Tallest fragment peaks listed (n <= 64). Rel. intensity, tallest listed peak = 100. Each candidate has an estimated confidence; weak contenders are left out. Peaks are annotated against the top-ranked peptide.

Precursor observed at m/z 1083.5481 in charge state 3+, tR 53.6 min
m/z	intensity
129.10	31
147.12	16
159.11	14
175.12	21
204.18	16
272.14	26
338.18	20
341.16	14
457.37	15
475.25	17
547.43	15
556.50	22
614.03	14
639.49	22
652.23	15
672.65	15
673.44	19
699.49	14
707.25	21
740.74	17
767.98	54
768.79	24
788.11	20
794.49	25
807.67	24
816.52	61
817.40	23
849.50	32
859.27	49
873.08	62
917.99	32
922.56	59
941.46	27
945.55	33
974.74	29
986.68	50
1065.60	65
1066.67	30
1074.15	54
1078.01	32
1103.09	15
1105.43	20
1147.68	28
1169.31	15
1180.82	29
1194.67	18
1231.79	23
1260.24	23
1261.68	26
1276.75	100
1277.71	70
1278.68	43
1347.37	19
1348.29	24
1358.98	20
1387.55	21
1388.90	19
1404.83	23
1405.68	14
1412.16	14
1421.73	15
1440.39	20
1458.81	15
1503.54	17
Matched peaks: 175.12 [y1 +R]; 556.50 [y5]; 1065.60 [y10]; 1180.82 [y11 +N[+0.9840]]; 639.49 [y12 2+ +P]; 849.50 [y23 3+]; 1387.55 [y25 2+ +TQ]; 338.18 [b3 +SLH]; 475.25 [b4 +H]; 673.44 [b11 2+]; 788.11 [b13 2+ +ND]; 816.52 [b14 2+ +G]; 873.08 [b15 2+ +I]; 922.56 [b16 2+ +V]; 986.68 [b17 2+ +Q]; 1347.37 [b24 2+]; 457.37 [b4-H2O]; 1066.67 [y10 13C]
Best hit: SLHHTQNDHFQNDGIVQPN[+0.9840]PSVLIGNPIR (moderate, 80%)

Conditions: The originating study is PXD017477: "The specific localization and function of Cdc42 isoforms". Species: Homo sapiens. Experimental condition: strain: HEK; material: cell lysate; extract: GFP-Trap immunoprecipitation, on-bead trypsin/LysC digest; time: 2 days after transfection. Proteolysis was carried out with trypsin. Tandem mass spectra were obtained on Orbitrap Fusion by means of HCD fragmentation. MS2 resolution: low (0.5 m/z tolerance).